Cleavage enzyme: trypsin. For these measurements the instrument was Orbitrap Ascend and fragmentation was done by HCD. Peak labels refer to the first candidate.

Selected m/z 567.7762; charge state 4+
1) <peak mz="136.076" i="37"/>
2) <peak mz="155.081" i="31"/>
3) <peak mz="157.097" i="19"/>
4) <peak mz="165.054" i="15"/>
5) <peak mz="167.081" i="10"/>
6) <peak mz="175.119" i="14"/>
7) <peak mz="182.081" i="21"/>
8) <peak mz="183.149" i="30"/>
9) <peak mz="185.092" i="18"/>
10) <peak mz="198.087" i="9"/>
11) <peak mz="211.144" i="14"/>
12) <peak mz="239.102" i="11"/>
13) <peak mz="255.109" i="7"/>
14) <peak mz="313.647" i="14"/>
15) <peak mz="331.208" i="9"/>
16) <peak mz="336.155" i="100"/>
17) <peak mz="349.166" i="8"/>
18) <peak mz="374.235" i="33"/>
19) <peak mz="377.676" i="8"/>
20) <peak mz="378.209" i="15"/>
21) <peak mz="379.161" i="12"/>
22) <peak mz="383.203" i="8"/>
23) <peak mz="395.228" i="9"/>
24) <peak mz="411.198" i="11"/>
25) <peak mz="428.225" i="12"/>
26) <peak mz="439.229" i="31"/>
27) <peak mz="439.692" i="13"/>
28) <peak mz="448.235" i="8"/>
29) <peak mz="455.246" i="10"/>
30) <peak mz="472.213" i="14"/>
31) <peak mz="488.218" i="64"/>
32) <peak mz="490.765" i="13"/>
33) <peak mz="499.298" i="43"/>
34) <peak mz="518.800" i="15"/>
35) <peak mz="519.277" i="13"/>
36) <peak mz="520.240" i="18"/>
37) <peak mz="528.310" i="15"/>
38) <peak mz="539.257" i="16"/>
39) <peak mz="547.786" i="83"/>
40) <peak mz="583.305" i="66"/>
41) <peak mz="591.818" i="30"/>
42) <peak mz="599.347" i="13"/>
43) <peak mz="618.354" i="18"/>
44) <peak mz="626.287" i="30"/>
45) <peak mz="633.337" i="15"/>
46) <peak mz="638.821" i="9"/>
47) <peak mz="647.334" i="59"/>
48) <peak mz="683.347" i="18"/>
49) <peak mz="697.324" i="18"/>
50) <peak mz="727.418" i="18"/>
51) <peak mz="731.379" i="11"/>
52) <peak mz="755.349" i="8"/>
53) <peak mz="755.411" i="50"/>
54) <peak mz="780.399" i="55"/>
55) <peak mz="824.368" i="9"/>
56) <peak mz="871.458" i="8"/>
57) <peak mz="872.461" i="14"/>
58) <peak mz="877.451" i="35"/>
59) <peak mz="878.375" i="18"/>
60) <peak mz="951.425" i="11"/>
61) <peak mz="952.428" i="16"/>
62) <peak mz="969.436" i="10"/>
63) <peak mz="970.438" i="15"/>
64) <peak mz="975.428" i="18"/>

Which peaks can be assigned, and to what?
175.119 -> y1 +R; 331.208 -> y3 +GV; 499.298 -> y5 +PA; 878.375 -> y8 +PDS[Phospho]; 439.692 -> y8^2; 975.428 -> y9 +P; 488.218 -> y9^2; 618.354 -> b5; 755.411 -> b6 +H; 378.209 -> b6^2; 455.246 -> b8^2 +PG; 490.765 -> b9^2 +A; 519.277 -> b10^2 +G; 547.786 -> b11^2 +G; 583.305 -> b12^2 +A; 647.334 -> b13^2 +Q; 969.436 -> b19^2; 683.347 -> y7-H3PO4; 780.399 -> y8-H3PO4; 877.451 -> y9-H3PO4; 439.229 -> y9-H3PO4^2; 638.821 -> b13-NH3^2; 727.418 -> a6; 155.081 -> int PG; 157.097 -> int GV; 411.198 -> int PGAGGA

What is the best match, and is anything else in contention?
[TMTpro]-GAGAGHPGAGGAQPPDS[Phospho]PAGVR
Probability: 0.99
Other possibilities: none found

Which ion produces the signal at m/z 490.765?
m/z 490.765 is b9^2: the first 9 residues (GAGAGHPGA), charge 2+.

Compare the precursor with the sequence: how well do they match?
Expected m/z 567.7765; deviation -0.5 ppm.